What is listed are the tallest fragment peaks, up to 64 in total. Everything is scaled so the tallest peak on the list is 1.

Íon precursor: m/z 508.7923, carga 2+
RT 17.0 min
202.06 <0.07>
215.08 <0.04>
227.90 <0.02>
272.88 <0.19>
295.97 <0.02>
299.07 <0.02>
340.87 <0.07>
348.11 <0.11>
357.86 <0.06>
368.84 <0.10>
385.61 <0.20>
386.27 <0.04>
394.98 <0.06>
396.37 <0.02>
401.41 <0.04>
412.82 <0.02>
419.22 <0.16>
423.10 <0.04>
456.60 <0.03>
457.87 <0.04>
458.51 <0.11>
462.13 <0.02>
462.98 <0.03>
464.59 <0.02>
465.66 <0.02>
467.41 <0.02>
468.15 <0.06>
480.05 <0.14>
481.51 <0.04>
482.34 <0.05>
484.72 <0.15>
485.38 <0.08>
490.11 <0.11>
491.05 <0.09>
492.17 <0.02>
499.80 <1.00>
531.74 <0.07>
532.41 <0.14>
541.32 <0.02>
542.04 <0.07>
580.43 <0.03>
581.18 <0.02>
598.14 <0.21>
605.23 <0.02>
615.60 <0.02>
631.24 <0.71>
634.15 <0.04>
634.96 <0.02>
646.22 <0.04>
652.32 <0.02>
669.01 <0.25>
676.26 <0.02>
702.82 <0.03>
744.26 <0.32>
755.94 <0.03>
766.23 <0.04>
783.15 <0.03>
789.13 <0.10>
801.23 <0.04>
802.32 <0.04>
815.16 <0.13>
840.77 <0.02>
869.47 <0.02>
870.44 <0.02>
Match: SNAIVLANSK (prob. 99%)
Mods: none; Molecular formula: C43H77N13O15; Mass error: +3.8 ppm; Share of listed intensity explained: 55%; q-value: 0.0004; From protein: Bifunctional purine biosynthesis protein PurH (purH, A0A2T5III6); Protein's organism: Trichococcus patagoniensis; Measured neutral mass: 1015.570 Da; Residues whose order the peaks leave open: S1-N2, N8-K10
Annotated peaks:
202.06 b(2)
272.88 b(3)
348.11 y(3)
386.27 b(4)
419.22 y(4)
468.15 b(5)-NH3
499.80 precursor-H2O++
532.41 y(5)
598.14 b(6)
631.24 y(6)
744.26 y(7)
766.23 b(8)-NH3
815.16 y(8)

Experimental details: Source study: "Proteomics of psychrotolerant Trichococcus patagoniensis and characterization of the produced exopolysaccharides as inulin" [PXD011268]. Sampled organism(s): Trichococcus patagoniensis. Experimental condition: strain: DSM 18806T; material: cells; treatment: growth at 0 °C; extract: French press lysate, in-gel tryptic digest; fraction: gel slice b. Digestion was done with trypsin. Run on LTQ Orbitrap, fragmented with CID. Fragment masses are of low resolution, good to about 0.5 m/z.